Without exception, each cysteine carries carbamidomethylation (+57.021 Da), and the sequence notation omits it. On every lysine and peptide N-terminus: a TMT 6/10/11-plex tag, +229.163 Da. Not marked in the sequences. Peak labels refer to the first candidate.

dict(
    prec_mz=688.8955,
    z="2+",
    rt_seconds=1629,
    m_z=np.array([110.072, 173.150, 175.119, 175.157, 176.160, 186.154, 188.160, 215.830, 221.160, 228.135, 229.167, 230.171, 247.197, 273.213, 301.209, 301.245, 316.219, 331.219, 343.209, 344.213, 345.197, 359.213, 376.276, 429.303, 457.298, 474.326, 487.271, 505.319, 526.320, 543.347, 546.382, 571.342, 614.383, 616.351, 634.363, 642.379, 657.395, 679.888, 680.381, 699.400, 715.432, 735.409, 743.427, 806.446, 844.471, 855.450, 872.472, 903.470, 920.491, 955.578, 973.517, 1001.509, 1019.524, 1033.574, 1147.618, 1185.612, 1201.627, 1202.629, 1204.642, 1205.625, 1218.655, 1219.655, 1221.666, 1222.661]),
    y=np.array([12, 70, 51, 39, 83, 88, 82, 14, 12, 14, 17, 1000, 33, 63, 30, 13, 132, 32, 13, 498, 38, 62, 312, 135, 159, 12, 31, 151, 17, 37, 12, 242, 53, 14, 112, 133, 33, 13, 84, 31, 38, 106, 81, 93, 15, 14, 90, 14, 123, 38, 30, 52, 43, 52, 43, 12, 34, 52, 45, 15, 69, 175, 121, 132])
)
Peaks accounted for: intact tag = 230.171; b1 = 344.213; y1 = 376.276; b3 = 571.342; b2 = 457.298; y2 = 505.319; a2 = 429.303; b4 = 642.379; a1 = 316.219; y6 = 920.491; y3 = 634.363; y4 = 735.409; y5 = 806.446; b6 = 872.472; p-17^2 = 680.381; b5 = 743.427; a4 = 614.383; y7 = 1033.574; b7 = 1001.509; a5 = 715.432; a3 = 543.347; a7 = 973.517; a6 = 844.471; int(LN) = 228.135; y3-18 = 616.351; y6-17 = 903.470; b6-17 = 855.450; p-18^2 = 679.888
Rank 1: NLNATEEK 99%
Mods: only the fixed ones; Calculated monoisotopic mass: 1375.7713 Da; Error: +3.7 ppm; Cleavages seen: 7 of 7; Protein match: Superoxide dismutase [Mn], mitochondrial (Sod2, P09671); Protein positions: 61-68; Precursor neutral mass: 1375.776 Da

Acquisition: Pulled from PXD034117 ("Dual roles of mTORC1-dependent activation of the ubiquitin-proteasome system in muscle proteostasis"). The sample was taken from Mus musculus. The sample: material: skeletal muscle. Proteolysis was carried out with trypsin. Analysis was carried out on Q Exactive HF.